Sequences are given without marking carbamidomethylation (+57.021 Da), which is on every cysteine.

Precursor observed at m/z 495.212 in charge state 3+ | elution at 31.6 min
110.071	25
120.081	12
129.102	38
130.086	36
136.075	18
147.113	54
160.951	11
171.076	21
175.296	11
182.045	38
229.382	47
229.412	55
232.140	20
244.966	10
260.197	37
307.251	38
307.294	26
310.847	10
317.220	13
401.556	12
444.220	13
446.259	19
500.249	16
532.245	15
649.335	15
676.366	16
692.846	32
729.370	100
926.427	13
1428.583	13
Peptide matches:
- DM[Oxidation]GTHADFM[Oxidation]EGLK (very strong)
Mods: oxidation on M2 and oxidation on M9; Monoisotopic mass: 1482.6119 Da; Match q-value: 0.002; Measured neutral mass: 1482.614 Da; Order taken from the database: D1-T4, A6-M9
Marked peaks: y1+ at 147.113; y1-H2O+ at 129.102; y2+ at 260.197; y1-NH3+ at 130.086; H immonium at 110.071; y4+ at 446.259; y9-CH4SO++ at 500.249; y6-CH4SO+ at 676.366; y9++ at 532.245; y3+ at 317.220; y8+ at 926.427; F immonium at 120.081

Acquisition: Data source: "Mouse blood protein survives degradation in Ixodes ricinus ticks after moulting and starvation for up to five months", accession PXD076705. The sample was obtained from Ixodes ricinus. Experimental condition: material: whole tick protein extract (pooled ticks). For digestion, trypsin was used. Data were collected with HCD fragmentation on Q Exactive HF.